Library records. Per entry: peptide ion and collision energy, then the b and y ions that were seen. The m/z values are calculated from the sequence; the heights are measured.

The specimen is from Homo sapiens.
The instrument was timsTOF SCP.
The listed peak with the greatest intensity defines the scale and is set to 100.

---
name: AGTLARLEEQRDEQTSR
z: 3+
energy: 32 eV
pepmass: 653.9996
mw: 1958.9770
m_z: [343.198, 363.199, 368.167, 491.257, 510.247, 570.336, 574.768, 620.300, 670.849, 695.831, 735.327, 735.371, 799.400, 849.924, 891.428, 941.505, 1069.564]
h: [66, 41, 19, 10, 64, 19, 62, 23, 100, 61, 41, 60, 36, 40, 68, 77, 8]
assignment: ["b_4", "y_3", "y_6(2+)", "y_4", "y_8(2+)", "b_6", "y_9(2+)", "y_5", "b_12(2+)", "y_11(2+)", "y_6", "b_13(2+)", "b_14(2+)", "b_15(2+)", "y_7", "b_9", "b_10"]

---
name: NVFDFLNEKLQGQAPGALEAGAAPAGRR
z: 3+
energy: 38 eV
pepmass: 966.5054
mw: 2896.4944
m_z: [214.119, 314.188, 361.187, 413.736, 476.214, 478.257, 534.799, 556.331, 623.282, 647.355, 682.873, 736.366, 755.427, 775.413, 839.443, 895.985, 955.507, 960.032, 1081.575, 1196.649, 1269.165]
h: [60, 100, 32, 94, 67, 79, 83, 55, 58, 52, 95, 46, 72, 96, 66, 24, 10, 67, 13, 30, 60]
assignment: ["b_2", "y_6(2+)", "b_3", "y_9(2+)", "b_4", "y_10(2+)", "y_11(2+)", "y_5", "b_5", "y_14(2+)", "y_15(2+)", "b_6", "y_8", "y_17(2+)", "y_18(2+)", "y_19(2+)", "y_10", "y_20(2+)", "y_22(2+)", "y_13", "y_25(2+)"]

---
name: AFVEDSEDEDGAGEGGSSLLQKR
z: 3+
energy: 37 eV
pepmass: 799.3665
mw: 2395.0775
m_z: [219.113, 303.214, 318.181, 416.256, 431.272, 447.224, 473.277, 544.357, 562.251, 566.309, 601.828, 630.339, 649.283, 657.441, 687.852, 744.473, 752.374, 809.887, 831.505, 874.408, 888.526, 917.924, 945.548, 975.438, 1039.959, 1089.493, 1131.612, 1202.649, 1259.670, 1503.740]
h: [61, 27, 19, 100, 60, 40, 56, 30, 17, 30, 13, 55, 34, 23, 72, 32, 34, 55, 40, 59, 18, 37, 26, 46, 46, 23, 36, 28, 41, 38]
assignment: ["b_2", "y_2", "b_3", "y_7(2+)", "y_3", "b_4", "y_9(2+)", "y_4", "b_5", "y_11(2+)", "y_12(2+)", "y_13(2+)", "b_6", "y_5", "y_14(2+)", "y_6", "y_15(2+)", "y_16(2+)", "y_7", "y_17(2+)", "y_8", "y_18(2+)", "y_9", "y_19(2+)", "y_20(2+)", "y_21(2+)", "y_11", "y_12", "y_13", "y_15"]

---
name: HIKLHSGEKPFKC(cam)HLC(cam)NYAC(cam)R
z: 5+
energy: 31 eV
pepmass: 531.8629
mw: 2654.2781
m_z: [251.150, 379.245, 387.224, 406.187, 492.329, 569.250, 683.293, 781.917, 843.324, 956.408]
h: [66, 61, 100, 97, 73, 21, 74, 79, 95, 31]
assignment: ["b_2", "b_3", "b_7(2+)", "y_3", "b_4", "y_4", "y_5", "b_13(2+)", "y_6", "y_7"]

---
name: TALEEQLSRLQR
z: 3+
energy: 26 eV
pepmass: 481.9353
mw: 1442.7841
m_z: [330.201, 386.743, 515.294, 571.314, 579.815, 635.344, 636.357, 659.395, 671.875]
h: [39, 23, 23, 4, 32, 33, 100, 23, 37]
assignment: ["y_5(2+)", "y_6(2+)", "y_8(2+)", "b_10(2+)", "y_9(2+)", "b_11(2+)", "y_10(2+)", "y_5", "y_11(2+)"]

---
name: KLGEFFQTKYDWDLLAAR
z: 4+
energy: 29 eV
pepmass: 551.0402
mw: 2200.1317
m_z: [242.186, 317.193, 428.250, 430.277, 543.361, 575.319, 658.388, 676.354, 722.387, 829.896, 951.493, 1079.588]
h: [57, 100, 65, 48, 54, 61, 63, 7, 15, 52, 7, 16]
assignment: ["b_2", "y_3", "b_4", "y_4", "y_5", "b_5", "y_6", "y_11(2+)", "b_6", "b_13(2+)", "b_8", "b_9"]

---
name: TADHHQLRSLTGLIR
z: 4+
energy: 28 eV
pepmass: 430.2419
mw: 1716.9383
m_z: [288.203, 458.290, 458.309, 480.244, 514.832, 559.356, 562.237, 578.862, 630.826, 647.391, 672.440, 715.921, 759.472, 773.434]
h: [71, 68, 52, 83, 73, 21, 75, 43, 58, 74, 52, 100, 36, 58]
assignment: ["y_2", "y_8(2+)", "y_4", "b_8(2+)", "y_9(2+)", "y_5", "b_5", "y_10(2+)", "b_11(2+)", "y_11(2+)", "y_6", "y_12(2+)", "y_7", "y_13(2+)"]

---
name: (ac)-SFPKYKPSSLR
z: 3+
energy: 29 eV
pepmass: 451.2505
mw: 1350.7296
m_z: [277.118, 280.164, 288.203, 344.211, 374.171, 375.235, 425.743, 462.267, 489.790, 538.317, 559.320, 665.329, 687.415, 850.478, 978.573, 1075.626]
h: [15, 29, 23, 36, 21, 38, 45, 33, 36, 31, 100, 15, 23, 39, 4, 9]
assignment: ["b_2", "y_5(2+)", "y_2", "y_6(2+)", "b_3", "y_3", "y_7(2+)", "y_4", "y_8(2+)", "y_9(2+)", "y_5", "b_5", "y_6", "y_7", "y_8", "y_9"]

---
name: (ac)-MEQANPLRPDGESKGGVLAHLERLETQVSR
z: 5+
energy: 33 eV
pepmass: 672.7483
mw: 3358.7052
m_z: [262.151, 431.159, 489.278, 494.780, 502.197, 559.302, 590.326, 615.844, 719.368, 719.892, 776.434, 826.376, 832.452, 854.479, 855.399, 882.989, 982.477]
h: [32, 30, 23, 46, 44, 33, 72, 69, 27, 100, 57, 30, 28, 55, 46, 48, 55]
assignment: ["y_2", "b_3", "y_4", "y_8(2+)", "b_4", "y_9(2+)", "y_5", "y_10(2+)", "y_6", "y_12(2+)", "y_13(2+)", "b_7", "y_7", "y_15(2+)", "b_16(2+)", "y_16(2+)", "b_8"]